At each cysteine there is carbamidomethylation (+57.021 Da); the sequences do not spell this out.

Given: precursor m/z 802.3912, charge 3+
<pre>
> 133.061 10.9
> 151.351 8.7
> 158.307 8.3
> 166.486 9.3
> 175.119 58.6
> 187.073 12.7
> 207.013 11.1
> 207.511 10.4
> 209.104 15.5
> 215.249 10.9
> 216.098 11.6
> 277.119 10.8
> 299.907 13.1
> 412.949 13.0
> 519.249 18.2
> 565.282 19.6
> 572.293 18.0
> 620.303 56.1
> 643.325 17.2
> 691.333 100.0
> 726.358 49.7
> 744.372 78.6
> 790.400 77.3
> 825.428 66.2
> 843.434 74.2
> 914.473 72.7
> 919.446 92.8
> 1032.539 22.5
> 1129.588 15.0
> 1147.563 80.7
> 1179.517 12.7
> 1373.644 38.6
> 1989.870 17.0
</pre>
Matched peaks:
ion	m/z
y_6	691.333
y_8	919.446
y_10	1147.563
b_7	744.372
y_7	790.400
b_8	843.434
b_9	914.473
b_8-H2O	825.428
y_1	175.119
y_5	620.303
b_7-H2O	726.358
b_13	1373.644
y_9	1032.539
b_11++	565.282
y_4	519.249
b_5	572.293
b_6	643.325
b_2	209.104
internal-NT	216.098
Best hit: HASLYATVANTEDLEVATTQDR
Estimated confidence: 0.99
Formula: C101H161N29O39
Calculated monoisotopic mass: 2404.1506 Da
Precursor mass error: +0.5 ppm
Share of listed intensity explained: 86%
Backbone bonds with an ion: 15 of 21
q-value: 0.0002
Species: Trichoplusia ni
Measured neutral mass: 2404.152 Da
Order not fixed by the main ion series: H1-A2, S3-Y5, N10-T11, T19-D21

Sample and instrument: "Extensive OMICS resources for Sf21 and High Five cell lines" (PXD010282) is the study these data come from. The study's record names Spodoptera frugiperda and Trichoplusia ni. Sample conditions: strain: High Five; material: cells; extract: tryptic peptides, high pH reversed-phase prefractionated; method: MaxQuant Andromeda peak list, HCD FTMS. Digestion: trypsin. Processing: isotope clusters collapsed and converted to charge 1; other peaks left as measured.